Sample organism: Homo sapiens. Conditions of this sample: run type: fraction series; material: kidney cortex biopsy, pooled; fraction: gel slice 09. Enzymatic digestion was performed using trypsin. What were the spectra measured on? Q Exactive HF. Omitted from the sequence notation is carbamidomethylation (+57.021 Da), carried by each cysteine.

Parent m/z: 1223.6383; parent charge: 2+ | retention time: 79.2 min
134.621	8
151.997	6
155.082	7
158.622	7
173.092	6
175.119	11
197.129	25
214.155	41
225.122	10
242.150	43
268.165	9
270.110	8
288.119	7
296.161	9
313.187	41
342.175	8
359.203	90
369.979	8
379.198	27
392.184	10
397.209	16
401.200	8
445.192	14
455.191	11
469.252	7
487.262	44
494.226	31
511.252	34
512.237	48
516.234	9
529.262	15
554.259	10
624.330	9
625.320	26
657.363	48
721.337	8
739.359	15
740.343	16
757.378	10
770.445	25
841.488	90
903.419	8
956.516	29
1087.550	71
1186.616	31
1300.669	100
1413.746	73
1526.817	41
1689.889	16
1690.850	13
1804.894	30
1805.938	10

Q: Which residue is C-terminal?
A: The residue is arginine (R).

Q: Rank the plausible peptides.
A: QLATDIDYLINVMDALGLQPSR - secure, 99%

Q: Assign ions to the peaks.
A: 175.12 [y1], 359.20 [y3], 487.26 [y4], 657.36 [y6], 770.45 [y7], 841.49 [y8], 956.52 [y9], 1087.55 [y10], 1186.62 [y11], 1300.67 [y12], 1413.75 [y13], 1526.82 [y14], 1689.89 [y15], 1804.89 [y16], 242.15 [b2], 313.19 [b3], 529.26 [b5], 757.38 [b7], 342.18 [y3-NH3], 469.25 [y4-H2O], 225.12 [b2-NH3], 296.16 [b3-NH3], 397.21 [b4-NH3], 511.25 [b5-H2O], 512.24 [b5-NH3], 624.33 [b6-H2O], 625.32 [b6-NH3], 739.36 [b7-H2O], 740.34 [b7-NH3], 903.42 [b8-NH3], 214.16 [a2], 155.08 [internal-AT-H2O], 173.09 [internal-AT], 270.11 [internal-ATD-H2O], 288.12 [internal-ATD], 392.18 [internal-IDY], 401.20 [internal-LATD], 445.19 [internal-TDID]

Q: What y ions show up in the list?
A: y1, y3, y4, y6, y7, y8, y9, y10, y11, y12, y13, y14, y15 and y16.

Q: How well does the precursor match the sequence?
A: Taking 1223.6360 as the calculated m/z, the error equals +1.9 ppm.